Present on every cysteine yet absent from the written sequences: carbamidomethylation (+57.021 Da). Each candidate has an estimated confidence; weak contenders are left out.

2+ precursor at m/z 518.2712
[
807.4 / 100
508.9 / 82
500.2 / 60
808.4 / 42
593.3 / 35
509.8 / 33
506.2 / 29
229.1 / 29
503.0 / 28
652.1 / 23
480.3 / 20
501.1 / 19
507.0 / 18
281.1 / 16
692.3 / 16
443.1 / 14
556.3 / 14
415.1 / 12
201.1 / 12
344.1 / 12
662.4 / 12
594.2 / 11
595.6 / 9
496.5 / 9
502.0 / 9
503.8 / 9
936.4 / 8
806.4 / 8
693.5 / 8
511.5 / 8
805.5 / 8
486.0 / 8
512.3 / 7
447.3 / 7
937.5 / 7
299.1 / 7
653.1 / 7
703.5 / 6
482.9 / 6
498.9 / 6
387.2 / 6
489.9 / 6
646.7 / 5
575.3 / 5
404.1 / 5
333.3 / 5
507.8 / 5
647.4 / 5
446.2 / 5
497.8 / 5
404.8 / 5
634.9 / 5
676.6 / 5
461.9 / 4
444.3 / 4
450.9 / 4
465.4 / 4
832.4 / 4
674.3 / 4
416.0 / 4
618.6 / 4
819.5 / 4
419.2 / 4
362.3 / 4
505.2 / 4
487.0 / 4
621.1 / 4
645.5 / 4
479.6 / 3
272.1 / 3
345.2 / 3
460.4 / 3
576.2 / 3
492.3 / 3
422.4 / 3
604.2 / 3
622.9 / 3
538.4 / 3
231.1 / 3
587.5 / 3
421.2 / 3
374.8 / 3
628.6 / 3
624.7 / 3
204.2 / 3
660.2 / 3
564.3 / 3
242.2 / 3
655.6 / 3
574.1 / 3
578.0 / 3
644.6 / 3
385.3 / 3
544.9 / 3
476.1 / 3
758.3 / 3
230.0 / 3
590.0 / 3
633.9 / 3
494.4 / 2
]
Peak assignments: a2 201.1, y2 204.2, b2 229.1, b3 344.1, b4 443.1, b4 iso1 444.3, y4 480.3, precursor-H2O(2+) 508.9, b5 556.3, y5-H2O 575.3, y5 593.3, y5 iso1 594.2, y6-H2O 674.3, y6 692.3, y6 iso1 693.5, y7 807.4, y7 iso1 808.4, b7 832.4, y8 936.4
Proposed sequence: VEDVLFEGK 99%
Mass error: -0.6 ppm; Matched intensity: 43%; Bonds covered: 6 of 8; Taxon: Ceratopteris richardii; Residues the ladder does not order: F6-E7, G8-K9

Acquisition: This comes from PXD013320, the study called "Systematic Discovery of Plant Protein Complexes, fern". Sample source (organism): Ceratopteris richardii. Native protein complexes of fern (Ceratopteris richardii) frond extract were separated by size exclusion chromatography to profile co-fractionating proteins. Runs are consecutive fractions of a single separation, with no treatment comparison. Sample details: run type: fraction series; material: frond extract; extract: native extract, size exclusion chromatography. For digestion, trypsin was used. Source instrument: Orbitrap Fusion. Fragment tolerance: 0.5 m/z.